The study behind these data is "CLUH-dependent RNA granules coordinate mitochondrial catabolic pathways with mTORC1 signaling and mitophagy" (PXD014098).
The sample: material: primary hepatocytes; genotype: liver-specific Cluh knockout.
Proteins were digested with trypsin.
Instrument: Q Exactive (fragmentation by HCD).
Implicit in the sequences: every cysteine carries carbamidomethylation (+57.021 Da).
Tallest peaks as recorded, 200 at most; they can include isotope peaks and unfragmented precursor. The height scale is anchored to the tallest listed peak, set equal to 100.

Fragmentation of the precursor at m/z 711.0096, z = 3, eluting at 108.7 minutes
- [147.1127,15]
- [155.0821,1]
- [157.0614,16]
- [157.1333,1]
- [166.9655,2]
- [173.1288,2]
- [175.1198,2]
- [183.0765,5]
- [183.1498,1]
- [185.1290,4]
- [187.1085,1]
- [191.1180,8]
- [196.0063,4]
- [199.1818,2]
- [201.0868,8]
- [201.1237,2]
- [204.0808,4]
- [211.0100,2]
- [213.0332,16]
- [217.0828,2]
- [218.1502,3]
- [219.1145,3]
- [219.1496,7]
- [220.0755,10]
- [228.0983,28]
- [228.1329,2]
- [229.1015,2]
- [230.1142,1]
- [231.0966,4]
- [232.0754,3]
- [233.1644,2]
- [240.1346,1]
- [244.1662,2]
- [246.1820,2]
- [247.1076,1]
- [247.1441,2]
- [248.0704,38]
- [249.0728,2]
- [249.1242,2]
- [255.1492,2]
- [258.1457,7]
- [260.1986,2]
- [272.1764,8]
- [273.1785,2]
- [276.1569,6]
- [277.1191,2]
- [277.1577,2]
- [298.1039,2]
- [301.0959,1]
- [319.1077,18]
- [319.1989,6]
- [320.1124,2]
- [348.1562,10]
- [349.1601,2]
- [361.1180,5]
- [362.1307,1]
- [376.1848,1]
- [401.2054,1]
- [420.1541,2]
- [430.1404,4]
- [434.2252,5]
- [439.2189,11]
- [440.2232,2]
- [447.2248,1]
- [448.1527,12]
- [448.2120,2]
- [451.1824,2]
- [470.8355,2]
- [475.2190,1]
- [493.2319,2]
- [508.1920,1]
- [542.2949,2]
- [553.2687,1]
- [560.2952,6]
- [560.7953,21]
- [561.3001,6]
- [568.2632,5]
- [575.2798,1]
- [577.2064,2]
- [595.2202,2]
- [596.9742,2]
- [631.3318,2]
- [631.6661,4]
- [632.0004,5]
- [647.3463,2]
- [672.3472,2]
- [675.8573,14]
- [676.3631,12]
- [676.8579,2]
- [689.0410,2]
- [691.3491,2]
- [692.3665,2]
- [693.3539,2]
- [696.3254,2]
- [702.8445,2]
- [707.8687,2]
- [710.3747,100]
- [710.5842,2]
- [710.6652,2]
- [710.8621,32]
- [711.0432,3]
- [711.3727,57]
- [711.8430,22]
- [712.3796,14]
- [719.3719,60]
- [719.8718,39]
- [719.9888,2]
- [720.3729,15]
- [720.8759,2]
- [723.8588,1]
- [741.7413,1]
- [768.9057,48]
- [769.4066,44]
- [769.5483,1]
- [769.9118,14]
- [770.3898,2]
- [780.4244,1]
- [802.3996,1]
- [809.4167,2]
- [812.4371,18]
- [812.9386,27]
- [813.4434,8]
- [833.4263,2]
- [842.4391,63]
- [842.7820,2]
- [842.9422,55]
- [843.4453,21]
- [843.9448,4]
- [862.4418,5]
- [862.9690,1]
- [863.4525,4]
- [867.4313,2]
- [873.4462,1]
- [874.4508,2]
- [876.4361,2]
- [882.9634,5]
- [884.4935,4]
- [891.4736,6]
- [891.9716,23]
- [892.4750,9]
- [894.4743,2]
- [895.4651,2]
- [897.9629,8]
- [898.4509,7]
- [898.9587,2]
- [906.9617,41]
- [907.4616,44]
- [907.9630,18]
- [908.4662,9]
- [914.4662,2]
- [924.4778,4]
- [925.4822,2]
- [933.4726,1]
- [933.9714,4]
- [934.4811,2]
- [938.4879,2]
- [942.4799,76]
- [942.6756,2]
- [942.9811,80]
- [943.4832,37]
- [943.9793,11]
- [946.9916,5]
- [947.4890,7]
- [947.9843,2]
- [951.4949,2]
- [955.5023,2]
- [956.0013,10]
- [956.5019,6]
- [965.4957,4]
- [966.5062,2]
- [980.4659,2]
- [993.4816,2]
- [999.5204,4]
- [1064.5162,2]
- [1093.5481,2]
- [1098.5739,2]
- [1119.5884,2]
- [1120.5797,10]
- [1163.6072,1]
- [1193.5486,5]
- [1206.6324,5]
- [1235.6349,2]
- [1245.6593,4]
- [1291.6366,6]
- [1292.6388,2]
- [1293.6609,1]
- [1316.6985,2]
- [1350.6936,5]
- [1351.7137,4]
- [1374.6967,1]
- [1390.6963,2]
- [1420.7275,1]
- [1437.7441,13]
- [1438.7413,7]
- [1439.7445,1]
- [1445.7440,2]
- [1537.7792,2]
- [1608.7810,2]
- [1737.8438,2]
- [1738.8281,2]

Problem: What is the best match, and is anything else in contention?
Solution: SCAEFVSGSQLRIQEYEK
Assignment confidence: 0.99

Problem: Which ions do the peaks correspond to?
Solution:
* 147.1127 = y1
* 276.1569 = y2
* 439.2189 = y3
* 568.2632 = y4
* 696.3254 = y5
* 647.3463 = y10²⁺
* 1350.6936 = y11
* 675.8573 = y11²⁺
* 1437.7441 = y12
* 719.3719 = y12²⁺
* 768.9057 = y13²⁺
* 842.4391 = y14²⁺
* 906.9617 = y15²⁺
* 942.4799 = y16²⁺
* 248.0704 = b2
* 319.1077 = b3
* 448.1527 = b4
* 595.2202 = b5
* 258.1457 = y2-H2O
* 947.4890 = y7-H2O
* 833.4263 = y14-H2O²⁺
* 897.9629 = y15-H2O²⁺
* 898.4509 = y15-NH3²⁺
* 933.4726 = y16-H2O²⁺
* 933.9714 = y16-NH3²⁺
* 301.0959 = b3-H2O
* 430.1404 = b4-H2O
* 577.2064 = b5-H2O
* 220.0755 = a2
* 420.1541 = a4
* 183.0765 = int(AE-H2O)
* 187.1085 = int(VS)
* 201.0868 = int(AE)
* 204.0808 = int(CA-CO)
* 219.1496 = int(FV-CO)
* 232.0754 = int(CA)
* 247.1441 = int(FV)
* 249.1242 = int(EF-CO)
* 277.1191 = int(EF)
* 348.1562 = int(AEF)
* 361.1180 = int(CAE)
* 376.1848 = int(EFV)
* 447.2248 = int(AEFV)
* 249.0728 = b2 M+1
* 277.1577 = y2 M+1
* 320.1124 = b3 M+1
* 349.1601 = int(AEF) M+1
* 440.2232 = y3 M+1
* 676.3631 = y11²⁺ M+1
* 719.8718 = y12²⁺ M+1
* 720.3729 = y12²⁺ M+2
* 720.8759 = y12²⁺ M+3
* 769.4066 = y13²⁺ M+1
* 769.9118 = y13²⁺ M+2
* 842.9422 = y14²⁺ M+1
* 843.4453 = y14²⁺ M+2
* 843.9448 = y14²⁺ M+3
* 898.9587 = y15-NH3²⁺ M+1
* 907.4616 = y15²⁺ M+1
* 907.9630 = y15²⁺ M+2
* 908.4662 = y15²⁺ M+3
* 934.4811 = y16-NH3²⁺ M+1
* 942.9811 = y16²⁺ M+1
* 943.4832 = y16²⁺ M+2
* 943.9793 = y16²⁺ M+3
* 1438.7413 = y12 M+1
* 1439.7445 = y12 M+2

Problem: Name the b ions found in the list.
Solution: b2, b3, b4 and b5.

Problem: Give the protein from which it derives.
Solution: ATP synthase peripheral stalk subunit d, mitochondrial (Atp5pd, Q9DCX2), residues 100 to 117.